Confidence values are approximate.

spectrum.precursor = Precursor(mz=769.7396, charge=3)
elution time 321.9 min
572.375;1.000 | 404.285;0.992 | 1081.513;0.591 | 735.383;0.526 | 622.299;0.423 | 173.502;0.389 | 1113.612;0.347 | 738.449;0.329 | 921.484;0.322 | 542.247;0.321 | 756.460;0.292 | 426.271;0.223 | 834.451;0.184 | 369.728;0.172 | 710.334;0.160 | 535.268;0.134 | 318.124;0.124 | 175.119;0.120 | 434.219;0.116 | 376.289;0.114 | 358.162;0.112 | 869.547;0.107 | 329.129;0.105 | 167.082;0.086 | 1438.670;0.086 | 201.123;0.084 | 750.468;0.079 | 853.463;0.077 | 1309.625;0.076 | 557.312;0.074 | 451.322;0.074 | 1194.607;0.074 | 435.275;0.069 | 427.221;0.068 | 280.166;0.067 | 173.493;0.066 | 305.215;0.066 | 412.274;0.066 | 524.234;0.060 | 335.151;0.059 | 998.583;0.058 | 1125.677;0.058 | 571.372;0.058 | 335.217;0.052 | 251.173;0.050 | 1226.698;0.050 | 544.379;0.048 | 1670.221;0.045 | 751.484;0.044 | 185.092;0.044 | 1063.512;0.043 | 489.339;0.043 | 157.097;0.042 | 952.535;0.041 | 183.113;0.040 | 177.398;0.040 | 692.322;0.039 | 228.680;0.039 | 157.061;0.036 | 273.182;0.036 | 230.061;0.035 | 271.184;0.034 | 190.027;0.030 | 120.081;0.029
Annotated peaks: 157.097 is int(PS-28) | 167.082 is int(PS-18) | 175.119 is y1 | 183.113 is int(SI-18) | 185.092 is int(PS) | 201.123 is int(SI) | 305.215 is tag ion | 318.124 is y2-17 | 335.151 is y2 | 358.162 is int(IED) | 376.289 is a1 | 404.285 is b1 | 427.221 is int(PSIE) | 434.219 is y3 | 535.268 is y4 | 542.247 is int(PSIED) | 544.379 is a3 | 572.375 is b3 | 622.299 is y5 | 735.383 is y6 | 738.449 is b5-18 | 756.460 is b5 | 834.451 is y7 | 869.547 is b6 | 921.484 is y8 | 998.583 is b7 | 1063.512 is y9-18 | 1081.513 is y9 | 1113.612 is b8 | 1194.607 is y10 | 1226.698 is b9 | 1309.625 is y11 | 1438.670 is y12
Possible peptides:
- (+304.21)-VPAPSIEDIC(+57.02)SVLSTVC(+57.02)R [near certain, 99%]
Monoisotopic mass: 2306.1935 Da
Share of listed intensity explained: 75%
Protein's organism: Mus musculus
Neutral mass: 2306.197 Da
Residues the ladder does not order: P2-A3, P4-S5

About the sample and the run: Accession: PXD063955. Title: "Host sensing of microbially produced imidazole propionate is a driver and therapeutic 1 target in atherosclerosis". The analysed material came from Mus musculus. The digestion used trypsin. Which instrument and fragmentation? Orbitrap Fusion and HCD.